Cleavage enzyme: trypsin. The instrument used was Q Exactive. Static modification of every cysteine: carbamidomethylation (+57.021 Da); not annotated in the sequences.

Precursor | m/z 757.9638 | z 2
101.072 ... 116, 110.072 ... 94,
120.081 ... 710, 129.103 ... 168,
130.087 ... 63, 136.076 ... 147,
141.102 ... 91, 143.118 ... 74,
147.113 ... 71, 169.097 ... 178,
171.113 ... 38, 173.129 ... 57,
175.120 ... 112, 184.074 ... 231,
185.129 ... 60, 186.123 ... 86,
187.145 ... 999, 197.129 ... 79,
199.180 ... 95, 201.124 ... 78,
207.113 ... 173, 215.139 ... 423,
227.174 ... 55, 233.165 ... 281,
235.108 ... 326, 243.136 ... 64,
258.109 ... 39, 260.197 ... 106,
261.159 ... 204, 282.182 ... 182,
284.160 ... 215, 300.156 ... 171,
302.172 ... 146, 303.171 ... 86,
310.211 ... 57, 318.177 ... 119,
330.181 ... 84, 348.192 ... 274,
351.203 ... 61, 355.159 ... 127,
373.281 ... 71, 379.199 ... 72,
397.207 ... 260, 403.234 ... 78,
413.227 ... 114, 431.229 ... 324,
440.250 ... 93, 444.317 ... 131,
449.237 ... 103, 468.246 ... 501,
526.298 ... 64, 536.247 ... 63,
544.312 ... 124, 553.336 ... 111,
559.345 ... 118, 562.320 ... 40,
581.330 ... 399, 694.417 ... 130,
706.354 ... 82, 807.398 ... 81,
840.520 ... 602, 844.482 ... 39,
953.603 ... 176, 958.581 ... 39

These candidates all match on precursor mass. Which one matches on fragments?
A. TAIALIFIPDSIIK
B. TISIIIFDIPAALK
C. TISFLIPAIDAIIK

The answer is C. b and y ions matched: 3 for A, 4 for B and 11 for C.

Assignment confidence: 99%
Matched peaks: 147.11 [y1+], 260.20 [y2+], 373.28 [y3+], 444.32 [y4+], 559.35 [y5+], 840.52 [y8+], 953.60 [y9+], 215.14 [b2+], 302.17 [b3+], 449.24 [b4+], 562.32 [b5+], 129.10 [y1-H2O+], 130.09 [y1-NH3+], 197.13 [b2-H2O+], 284.16 [b3-H2O+], 431.23 [b4-H2O+], 544.31 [b5-H2O+], 187.15 [a2+], 141.10 [PA-CO internal], 169.10 [PA internal], 173.13 [IS-CO internal], 185.13 [AI internal], 199.18 [LI-CO internal], 201.12 [IS internal], 207.11 [SF-CO internal], 227.17 [LI internal], 233.17 [FL-CO internal], 235.11 [SF internal], 261.16 [FL internal], 282.18 [IPA internal], 300.16 [AID internal], 330.18 [ISF-H2O internal], 348.19 [ISF internal], 397.21 [PAID internal], 468.25 [PAIDA internal], 581.33 [PAIDAI internal], 120.08 [imm(F)]